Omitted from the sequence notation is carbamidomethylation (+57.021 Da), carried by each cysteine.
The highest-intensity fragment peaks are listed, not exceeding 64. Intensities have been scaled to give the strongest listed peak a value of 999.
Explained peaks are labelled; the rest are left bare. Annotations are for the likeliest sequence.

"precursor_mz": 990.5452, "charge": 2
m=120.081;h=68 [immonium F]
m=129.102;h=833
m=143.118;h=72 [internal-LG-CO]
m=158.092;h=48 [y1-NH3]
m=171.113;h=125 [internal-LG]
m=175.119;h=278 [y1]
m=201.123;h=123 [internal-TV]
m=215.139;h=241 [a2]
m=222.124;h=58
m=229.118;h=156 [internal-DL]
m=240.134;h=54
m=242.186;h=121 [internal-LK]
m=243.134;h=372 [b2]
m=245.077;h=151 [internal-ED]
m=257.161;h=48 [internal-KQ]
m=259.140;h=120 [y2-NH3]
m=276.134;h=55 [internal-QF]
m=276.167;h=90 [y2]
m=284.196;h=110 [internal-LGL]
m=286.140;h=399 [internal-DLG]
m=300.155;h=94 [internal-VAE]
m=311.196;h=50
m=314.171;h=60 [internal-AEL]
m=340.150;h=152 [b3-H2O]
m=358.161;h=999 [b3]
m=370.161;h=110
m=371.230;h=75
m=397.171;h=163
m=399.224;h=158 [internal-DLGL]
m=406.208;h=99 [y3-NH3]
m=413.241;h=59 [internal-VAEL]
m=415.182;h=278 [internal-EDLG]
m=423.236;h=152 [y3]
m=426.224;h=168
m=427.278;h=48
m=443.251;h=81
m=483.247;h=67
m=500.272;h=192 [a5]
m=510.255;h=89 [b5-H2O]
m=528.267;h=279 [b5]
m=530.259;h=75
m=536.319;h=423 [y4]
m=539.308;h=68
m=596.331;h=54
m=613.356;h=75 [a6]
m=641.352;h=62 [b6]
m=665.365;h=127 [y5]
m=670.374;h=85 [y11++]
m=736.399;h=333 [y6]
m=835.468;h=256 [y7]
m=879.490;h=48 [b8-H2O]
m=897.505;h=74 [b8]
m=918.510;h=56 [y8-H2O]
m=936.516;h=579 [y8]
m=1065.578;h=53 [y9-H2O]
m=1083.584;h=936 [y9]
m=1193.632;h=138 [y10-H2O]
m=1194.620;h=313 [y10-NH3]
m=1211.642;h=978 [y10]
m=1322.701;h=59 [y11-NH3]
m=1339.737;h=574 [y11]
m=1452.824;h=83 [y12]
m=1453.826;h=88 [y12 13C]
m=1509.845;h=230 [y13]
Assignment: LEDLGLKQFTVAELFTR [firm]
Elemental formula: C91H146N22O27; Precursor mass error: +1.5 ppm; Measured neutral mass: 1979.076 Da; Residues the ladder does not order: L1-E2

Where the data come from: Recorded for this sample: run type: standard. Peptide fragmentation: HCD. Material: synthetic peptides.